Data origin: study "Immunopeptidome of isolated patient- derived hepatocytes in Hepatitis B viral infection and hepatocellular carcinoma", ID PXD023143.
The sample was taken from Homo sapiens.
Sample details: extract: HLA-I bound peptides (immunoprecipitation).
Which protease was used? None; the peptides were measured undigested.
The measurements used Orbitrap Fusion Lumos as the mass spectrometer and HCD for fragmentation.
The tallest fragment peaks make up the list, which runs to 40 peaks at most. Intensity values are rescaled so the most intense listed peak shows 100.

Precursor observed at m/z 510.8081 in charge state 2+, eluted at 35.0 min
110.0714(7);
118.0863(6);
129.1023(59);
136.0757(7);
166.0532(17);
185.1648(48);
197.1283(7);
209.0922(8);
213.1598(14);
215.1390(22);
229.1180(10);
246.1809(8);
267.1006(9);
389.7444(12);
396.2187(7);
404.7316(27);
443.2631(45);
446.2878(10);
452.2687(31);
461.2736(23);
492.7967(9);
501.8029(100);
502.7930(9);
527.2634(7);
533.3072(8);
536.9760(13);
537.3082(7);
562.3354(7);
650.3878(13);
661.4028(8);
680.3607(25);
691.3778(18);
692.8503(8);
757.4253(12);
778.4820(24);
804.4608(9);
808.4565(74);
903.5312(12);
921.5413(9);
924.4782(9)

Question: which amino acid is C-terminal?
It is valine (V).

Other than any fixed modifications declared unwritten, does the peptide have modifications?
No.

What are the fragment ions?
118.09: y1, 680.36: y6, 808.46: y7, 404.73: y7(2+), 921.54: y8, 461.27: y8(2+), 213.16: b2, 903.53: b8, 452.27: b8(2+), 229.12: y2-H2O, 396.22: y7-NH3(2+), 443.26: b8-H2O(2+), 185.16: a2, 501.80: p-H2O(2+), 136.08: Imm-Y

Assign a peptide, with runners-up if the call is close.
VIKAKYAEV
P(correct): 98%

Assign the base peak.
The peak at m/z 501.8029 is p-H2O(2+): the whole peptide after loss of water.

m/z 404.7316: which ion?
Peak m/z 404.7316 -> y7(2+): the last 7 residues (KAKYAEV), charge 2+.